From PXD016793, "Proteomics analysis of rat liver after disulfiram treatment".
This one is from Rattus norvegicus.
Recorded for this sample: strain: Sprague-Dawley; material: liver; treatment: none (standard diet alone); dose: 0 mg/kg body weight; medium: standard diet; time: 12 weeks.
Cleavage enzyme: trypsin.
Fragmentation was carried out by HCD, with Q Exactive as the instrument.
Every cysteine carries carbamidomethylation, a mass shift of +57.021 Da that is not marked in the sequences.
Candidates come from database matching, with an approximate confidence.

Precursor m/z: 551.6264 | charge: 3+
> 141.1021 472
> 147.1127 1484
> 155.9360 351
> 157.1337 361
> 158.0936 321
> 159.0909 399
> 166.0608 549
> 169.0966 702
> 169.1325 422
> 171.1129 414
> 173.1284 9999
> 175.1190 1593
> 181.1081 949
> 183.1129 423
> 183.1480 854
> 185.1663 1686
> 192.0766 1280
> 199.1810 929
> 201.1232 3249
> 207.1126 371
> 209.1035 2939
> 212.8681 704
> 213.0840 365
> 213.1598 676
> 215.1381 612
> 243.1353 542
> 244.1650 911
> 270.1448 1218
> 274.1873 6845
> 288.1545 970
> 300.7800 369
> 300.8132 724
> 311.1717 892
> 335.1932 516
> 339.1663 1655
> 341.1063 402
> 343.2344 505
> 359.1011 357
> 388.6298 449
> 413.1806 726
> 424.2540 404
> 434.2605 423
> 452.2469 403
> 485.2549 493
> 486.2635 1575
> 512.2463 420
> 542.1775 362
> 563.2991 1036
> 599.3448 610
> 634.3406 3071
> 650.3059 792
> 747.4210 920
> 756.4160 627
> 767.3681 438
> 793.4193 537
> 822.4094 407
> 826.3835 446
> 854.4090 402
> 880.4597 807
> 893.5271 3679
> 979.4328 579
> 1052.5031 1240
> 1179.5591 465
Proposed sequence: SLSLSLGDSGHLPDVR - 99%
Calculated mass: 1651.8529 Da; Matched intensity: 44%; Backbone bonds with an ion: 9 of 15; Observed mass: 1651.857 Da; Order not shown by the fragments: S1-L2, L4-L6, G7-D8, G10-H11, P13-D14
Matched peaks: y1-NH3+ 158.0936, LG internal 171.1129, a2+ 173.1284, y1+ 175.1190, b2-H2O+ 183.1129, b2+ 201.1232, PD internal 213.0840, b3-H2O+ 270.1448, y2+ 274.1873, b3+ 288.1545, y4+ 486.2635, y5+ 599.3448, y7+ 793.4193, y8+ 880.4597, y10+ 1052.5031